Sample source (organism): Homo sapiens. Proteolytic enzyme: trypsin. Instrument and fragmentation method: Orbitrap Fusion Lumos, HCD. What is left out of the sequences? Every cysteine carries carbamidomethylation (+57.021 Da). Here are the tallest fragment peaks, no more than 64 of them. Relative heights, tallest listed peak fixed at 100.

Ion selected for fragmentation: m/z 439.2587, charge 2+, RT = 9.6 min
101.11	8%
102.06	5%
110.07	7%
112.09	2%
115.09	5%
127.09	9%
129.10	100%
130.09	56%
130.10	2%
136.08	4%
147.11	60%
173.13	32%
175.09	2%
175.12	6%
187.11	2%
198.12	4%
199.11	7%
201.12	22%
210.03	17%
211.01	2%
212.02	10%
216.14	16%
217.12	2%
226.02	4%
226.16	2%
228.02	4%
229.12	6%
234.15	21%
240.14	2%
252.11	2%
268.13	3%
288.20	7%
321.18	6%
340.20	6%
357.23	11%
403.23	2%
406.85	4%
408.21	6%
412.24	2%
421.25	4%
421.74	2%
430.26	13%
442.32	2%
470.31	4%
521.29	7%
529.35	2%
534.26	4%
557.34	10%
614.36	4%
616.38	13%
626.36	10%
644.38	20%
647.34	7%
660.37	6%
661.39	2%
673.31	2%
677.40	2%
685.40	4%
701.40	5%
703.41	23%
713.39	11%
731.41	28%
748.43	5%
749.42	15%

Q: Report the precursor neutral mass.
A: 876.503 Da = 2 × (m/z − 1.00728).

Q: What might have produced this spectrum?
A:
* SLRISSSK: 99%

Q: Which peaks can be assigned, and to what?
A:
* 101.11 = imm K
* 112.09 = imm R-NH3
* 129.10 = y1-H2O
* 130.09 = y1-NH3
* 147.11 = y1
* 173.13 = a2
* 201.12 = b2
* 216.14 = y2-H2O
* 217.12 = y2-NH3
* 234.15 = y2
* 321.18 = y3
* 340.20 = b3-NH3
* 357.23 = b3
* 408.21 = y4
* 430.26 = precursor-H2O^2
* 442.32 = a4
* 470.31 = b4
* 521.29 = y5
* 529.35 = a5
* 557.34 = b5
* 616.38 = a6
* 626.36 = b6-H2O
* 644.38 = b6
* 660.37 = y6-NH3
* 677.40 = y6
* 703.41 = a7
* 713.39 = b7-H2O
* 731.41 = b7

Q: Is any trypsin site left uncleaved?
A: 1; cleavage was missed after R3.

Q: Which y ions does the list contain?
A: y1, y2, y3, y4, y5 and y6.